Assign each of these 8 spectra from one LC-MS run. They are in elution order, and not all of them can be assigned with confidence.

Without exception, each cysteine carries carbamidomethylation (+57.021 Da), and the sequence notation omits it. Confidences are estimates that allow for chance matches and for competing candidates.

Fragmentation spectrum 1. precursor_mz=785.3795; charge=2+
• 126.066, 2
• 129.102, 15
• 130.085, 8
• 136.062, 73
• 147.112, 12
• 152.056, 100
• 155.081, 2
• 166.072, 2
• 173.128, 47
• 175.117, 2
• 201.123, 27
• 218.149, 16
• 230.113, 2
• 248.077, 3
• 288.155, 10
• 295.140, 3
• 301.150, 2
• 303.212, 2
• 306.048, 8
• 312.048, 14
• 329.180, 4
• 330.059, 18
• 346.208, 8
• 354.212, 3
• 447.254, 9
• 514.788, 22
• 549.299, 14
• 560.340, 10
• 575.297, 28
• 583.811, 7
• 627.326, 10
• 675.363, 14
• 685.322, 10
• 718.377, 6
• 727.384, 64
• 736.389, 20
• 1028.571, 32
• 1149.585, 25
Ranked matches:
1) SISSS[+79.9663]PQKDLTQAK (prob. 95%)
Explained intensity: 43%
Cleavage: one end was not made by the enzyme
Annotation: y_1 at 147.112 | y_2 at 218.149 | y_3 at 346.208 | y_4 at 447.254 | y_5 at 560.340 | y_6 at 675.363 | y_9 at 1028.571 | y_9^2 at 514.788 | y_12^2 at 685.322 | b_2 at 201.123 | b_3 at 288.155 | y_1-H2O at 129.102 | y_1-NH3 at 130.085 | y_3-NH3 at 329.180 | y_10-H3PO4^2 at 549.299 | a_2 at 173.128 | parent-H3PO4^2 at 736.389 | TQA internal at 301.150 | PQK internal at 354.212

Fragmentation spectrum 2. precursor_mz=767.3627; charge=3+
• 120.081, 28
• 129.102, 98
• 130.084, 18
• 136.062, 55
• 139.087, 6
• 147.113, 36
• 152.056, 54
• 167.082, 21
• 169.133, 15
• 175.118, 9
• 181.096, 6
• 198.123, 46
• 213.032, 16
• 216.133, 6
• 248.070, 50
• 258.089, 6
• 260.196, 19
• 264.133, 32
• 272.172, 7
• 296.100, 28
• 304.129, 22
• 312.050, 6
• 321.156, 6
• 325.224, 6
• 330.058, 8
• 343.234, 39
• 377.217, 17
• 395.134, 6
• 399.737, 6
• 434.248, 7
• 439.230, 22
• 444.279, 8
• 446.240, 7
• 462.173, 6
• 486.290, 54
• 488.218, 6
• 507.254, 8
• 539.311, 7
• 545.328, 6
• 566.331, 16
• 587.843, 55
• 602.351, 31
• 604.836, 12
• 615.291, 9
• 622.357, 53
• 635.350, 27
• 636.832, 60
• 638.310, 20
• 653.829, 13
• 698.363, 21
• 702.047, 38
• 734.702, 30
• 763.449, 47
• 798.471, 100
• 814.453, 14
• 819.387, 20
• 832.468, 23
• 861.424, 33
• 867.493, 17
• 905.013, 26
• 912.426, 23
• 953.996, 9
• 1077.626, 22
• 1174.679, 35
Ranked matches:
1) KS[+79.9663]PSGPVKS[+79.9663]PPLS[+79.9663]PVGTTPVK (prob. 95%)
Explained intensity: 52%
Annotation: y_1 at 147.113 | y_3 at 343.234 | y_4 at 444.279 | y_5 at 545.328 | y_6 at 602.351 | y_8 at 798.471 | y_8^2 at 399.737 | y_12^2 at 636.832 | b_2 at 296.100 | b_8 at 861.424 | y_1-H2O at 129.102 | y_1-NH3 at 130.084 | y_3-H2O at 325.224 | y_9-H3PO4 at 867.493 | y_9-H3PO4^2 at 434.248 | y_11-H3PO4 at 1077.626 | y_12-H3PO4 at 1174.679 | y_12-H3PO4^2 at 587.843 | y_19-H3PO4^2 at 953.996 | b_2-H3PO4 at 198.123 | b_4-H2O at 462.173 | b_5-H3PO4 at 439.230 | b_7-H3PO4 at 635.350 | b_8-H3PO4 at 763.449 | parent-H3PO4^3 at 734.702 | PSGPVK internal at 566.331

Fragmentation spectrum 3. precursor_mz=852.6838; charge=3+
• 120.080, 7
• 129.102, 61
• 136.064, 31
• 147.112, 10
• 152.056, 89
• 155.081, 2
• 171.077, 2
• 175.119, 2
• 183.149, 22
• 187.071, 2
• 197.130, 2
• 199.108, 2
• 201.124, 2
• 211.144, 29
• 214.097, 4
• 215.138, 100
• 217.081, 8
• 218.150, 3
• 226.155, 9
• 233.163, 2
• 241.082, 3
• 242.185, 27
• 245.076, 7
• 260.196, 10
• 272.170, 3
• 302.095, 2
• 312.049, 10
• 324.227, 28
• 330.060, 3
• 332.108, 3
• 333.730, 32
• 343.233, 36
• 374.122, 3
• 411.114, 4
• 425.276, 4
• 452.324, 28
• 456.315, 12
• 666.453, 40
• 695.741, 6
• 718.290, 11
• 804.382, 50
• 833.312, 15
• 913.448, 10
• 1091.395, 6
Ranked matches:
1) SKDEEEDEES[+79.9663]DDADDTPILKPV (prob. 65%)
2) SKDEEEDEESDDADDT[+79.9663]PILKPV (prob. 25%)
Annotation, assuming the first: y_2 at 215.138 | y_3 at 343.233 | y_4 at 456.315 | y_6 at 666.453 | y_6^2 at 333.730 | b_6 at 718.290 | b_7 at 833.312 | b_9 at 1091.395 | b_2-NH3 at 199.108 | b_12-H3PO4^2 at 695.741 | DDA internal at 302.095 | PIL internal at 324.227 | DDT internal at 332.108 | TPIL internal at 425.276 | PILK internal at 452.324

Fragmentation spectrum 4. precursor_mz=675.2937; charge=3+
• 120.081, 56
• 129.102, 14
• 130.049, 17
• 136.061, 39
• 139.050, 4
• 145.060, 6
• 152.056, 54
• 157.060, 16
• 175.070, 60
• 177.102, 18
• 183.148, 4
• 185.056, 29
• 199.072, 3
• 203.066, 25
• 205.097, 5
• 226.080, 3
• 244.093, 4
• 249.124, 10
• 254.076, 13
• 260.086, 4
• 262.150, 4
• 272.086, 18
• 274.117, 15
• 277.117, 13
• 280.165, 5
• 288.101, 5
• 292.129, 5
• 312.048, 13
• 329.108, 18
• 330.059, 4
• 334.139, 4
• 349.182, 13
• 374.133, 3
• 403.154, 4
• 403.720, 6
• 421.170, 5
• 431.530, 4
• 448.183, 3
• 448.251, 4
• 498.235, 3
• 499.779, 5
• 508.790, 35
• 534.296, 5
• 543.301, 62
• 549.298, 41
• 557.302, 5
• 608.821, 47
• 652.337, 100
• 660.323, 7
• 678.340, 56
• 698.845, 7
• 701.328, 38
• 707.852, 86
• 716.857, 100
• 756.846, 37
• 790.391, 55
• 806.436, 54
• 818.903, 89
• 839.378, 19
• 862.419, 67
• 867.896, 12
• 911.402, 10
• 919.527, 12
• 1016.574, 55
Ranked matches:
1) DSSGFESMS[+79.9663]PIKETVSSR (prob. 99%)
Explained intensity: 79%
Cleavage: one end was not made by the enzyme
Annotation: y_2 at 262.150 | y_3 at 349.182 | y_4 at 448.251 | y_5 at 549.298 | y_6 at 678.340 | y_7 at 806.436 | y_7^2 at 403.720 | y_8 at 919.527 | y_9 at 1016.574 | y_9^2 at 508.790 | y_12^2 at 701.328 | y_14^2 at 839.378 | y_15^2 at 867.896 | y_16^2 at 911.402 | b_2 at 203.066 | y_6-H2O at 660.323 | y_9-H2O^2 at 499.779 | y_10-H3PO4^2 at 543.301 | y_11-H3PO4^2 at 608.821 | y_12-H3PO4^2 at 652.337 | y_13-H3PO4^2 at 716.857 | y_13-H2O^2 at 756.846 | y_14-H3PO4^2 at 790.391 | y_15-H3PO4^2 at 818.903 | y_16-H3PO4^2 at 862.419 | b_2-H2O at 185.056 | b_3-H2O at 272.086 | b_4-H2O at 329.108 | a_2 at 175.070 | SG internal at 145.060 | GF-CO internal at 177.102 | GF internal at 205.097 | FE-CO internal at 249.124 | SGF-H2O internal at 274.117 | FE internal at 277.117 | SGF internal at 292.129 | GFE internal at 334.139 | SGFE internal at 421.170 | imm(F) at 120.081

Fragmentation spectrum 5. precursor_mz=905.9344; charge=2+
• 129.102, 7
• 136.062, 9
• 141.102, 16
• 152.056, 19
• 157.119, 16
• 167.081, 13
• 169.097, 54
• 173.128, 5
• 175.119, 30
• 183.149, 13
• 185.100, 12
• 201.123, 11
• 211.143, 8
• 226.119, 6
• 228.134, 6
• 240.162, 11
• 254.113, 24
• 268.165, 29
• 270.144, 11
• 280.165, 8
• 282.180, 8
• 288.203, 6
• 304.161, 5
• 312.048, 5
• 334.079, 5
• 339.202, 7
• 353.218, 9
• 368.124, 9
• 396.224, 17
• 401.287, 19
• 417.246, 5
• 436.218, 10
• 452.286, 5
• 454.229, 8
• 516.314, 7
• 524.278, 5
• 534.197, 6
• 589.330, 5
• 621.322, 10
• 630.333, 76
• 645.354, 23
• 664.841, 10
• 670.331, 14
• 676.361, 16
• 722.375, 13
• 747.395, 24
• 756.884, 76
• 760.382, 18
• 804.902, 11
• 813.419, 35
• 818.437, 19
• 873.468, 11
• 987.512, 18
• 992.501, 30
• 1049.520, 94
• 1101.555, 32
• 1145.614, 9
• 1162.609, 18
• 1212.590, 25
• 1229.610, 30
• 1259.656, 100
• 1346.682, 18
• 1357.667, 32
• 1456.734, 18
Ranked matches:
1) SLS[+79.9663]PSPLGSSAASTALER (prob. 99%)
Explained intensity: 53%
Annotation: y_1 at 175.119 | y_2 at 304.161 | y_3 at 417.246 | y_5 at 589.330 | y_6 at 676.361 | y_7 at 747.395 | y_8 at 818.437 | y_10 at 992.501 | y_11 at 1049.520 | y_12 at 1162.609 | y_13 at 1259.656 | y_13^2 at 630.333 | y_14 at 1346.682 | y_15^2 at 722.375 | b_2 at 201.123 | b_3 at 368.124 | y_13-H2O^2 at 621.322 | y_14-H2O^2 at 664.841 | y_16-H3PO4^2 at 756.884 | b_3-H3PO4 at 270.144 | b_5-H3PO4 at 454.229 | b_5-H2O at 534.197 | a_2 at 173.128 | PL-CO internal at 183.149 | PL internal at 211.143 | PLG internal at 268.165

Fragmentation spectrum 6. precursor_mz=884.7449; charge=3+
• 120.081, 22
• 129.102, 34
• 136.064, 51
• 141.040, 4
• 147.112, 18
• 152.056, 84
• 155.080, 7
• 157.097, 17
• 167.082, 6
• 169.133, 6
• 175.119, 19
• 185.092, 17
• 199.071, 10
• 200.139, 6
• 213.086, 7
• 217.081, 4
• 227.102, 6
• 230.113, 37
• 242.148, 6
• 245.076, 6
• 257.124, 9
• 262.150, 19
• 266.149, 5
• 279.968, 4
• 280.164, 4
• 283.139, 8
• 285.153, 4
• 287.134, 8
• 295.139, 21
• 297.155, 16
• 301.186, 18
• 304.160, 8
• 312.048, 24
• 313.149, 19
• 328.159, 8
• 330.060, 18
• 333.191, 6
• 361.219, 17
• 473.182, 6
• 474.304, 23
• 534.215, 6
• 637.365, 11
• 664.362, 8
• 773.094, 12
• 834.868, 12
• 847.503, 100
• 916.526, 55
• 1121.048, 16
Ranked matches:
1) PSQCSEFIQQSSMKS[+79.9663]PLYLVSR (prob. 90%)
Explained intensity: 46%
Annotation: y_1 at 175.119 | y_2 at 262.150 | y_3 at 361.219 | y_4 at 474.304 | y_5 at 637.365 | y_7 at 847.503 | b_2 at 185.092 | b_3 at 313.149 | b_4 at 473.182 | y_8-H3PO4 at 916.526 | b_2-H2O at 167.082 | b_3-H2O at 295.139 | a_2 at 157.097 | a_3 at 285.153 | SE-H2O internal at 199.071 | SE internal at 217.081 | IQ internal at 242.148 | QQ internal at 257.124 | imm(F) at 120.081

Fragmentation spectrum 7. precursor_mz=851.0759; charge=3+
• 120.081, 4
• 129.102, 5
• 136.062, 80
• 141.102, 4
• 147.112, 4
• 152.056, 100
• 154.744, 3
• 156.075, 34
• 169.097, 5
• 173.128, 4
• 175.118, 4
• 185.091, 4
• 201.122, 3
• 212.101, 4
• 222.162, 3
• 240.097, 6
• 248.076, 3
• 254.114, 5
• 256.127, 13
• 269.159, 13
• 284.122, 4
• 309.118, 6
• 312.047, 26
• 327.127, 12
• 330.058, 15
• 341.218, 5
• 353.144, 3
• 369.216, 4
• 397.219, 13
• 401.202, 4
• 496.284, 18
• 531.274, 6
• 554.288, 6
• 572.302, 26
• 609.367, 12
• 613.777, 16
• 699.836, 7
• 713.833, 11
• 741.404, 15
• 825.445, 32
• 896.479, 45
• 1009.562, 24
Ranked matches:
1) EQS[+79.9663]PSQHGKDPASLLASELVQLH (prob. 65%)
2) EQSPSQHGKDPAS[+79.9663]LLASELVQLH (prob. 15%)
3) EQSPS[+79.9663]QHGKDPASLLASELVQLH (prob. 5%)
Annotation, assuming the first: y_1 at 156.075 | y_2 at 269.159 | y_3 at 397.219 | y_4 at 496.284 | y_5 at 609.367 | y_7 at 825.445 | y_8 at 896.479 | y_9 at 1009.562 | b_2-H2O at 240.097 | b_3-H3PO4 at 327.127 | PAS internal at 256.127 | DPA internal at 284.122 | LVQ internal at 341.218 | LASE internal at 401.202

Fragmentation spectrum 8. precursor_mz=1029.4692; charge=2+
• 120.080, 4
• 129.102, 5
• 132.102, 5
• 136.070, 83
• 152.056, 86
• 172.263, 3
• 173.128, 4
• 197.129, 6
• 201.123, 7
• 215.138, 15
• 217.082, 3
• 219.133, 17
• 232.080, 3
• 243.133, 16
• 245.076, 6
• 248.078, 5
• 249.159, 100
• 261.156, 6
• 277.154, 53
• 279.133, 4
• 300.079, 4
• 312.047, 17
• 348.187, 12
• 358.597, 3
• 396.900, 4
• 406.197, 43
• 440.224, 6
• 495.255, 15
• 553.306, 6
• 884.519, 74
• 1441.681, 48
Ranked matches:
1) YIEIDS[+79.9663]DEEPRGELLSL (prob. 90%)
Explained intensity: 60%
Cleavage: one end was not made by the enzyme
Annotation: y_1 at 132.102 | y_2 at 219.133 | y_8 at 884.519 | b_2 at 277.154 | b_3 at 406.197 | y_2-H2O at 201.123 | y_13-H3PO4 at 1441.681 | a_2 at 249.159 | IE-CO internal at 215.138 | DE-CO internal at 217.082 | IE internal at 243.133 | DE internal at 245.076 | EPRG internal at 440.224 | PRGEL internal at 553.306

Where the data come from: Sample origin: Homo sapiens. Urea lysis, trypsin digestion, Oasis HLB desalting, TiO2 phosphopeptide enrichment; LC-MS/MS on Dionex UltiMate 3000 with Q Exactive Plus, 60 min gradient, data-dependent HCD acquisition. Sample conditions: material: cancer cell line. Enzyme: trypsin. Instrument used: Q Exactive Plus.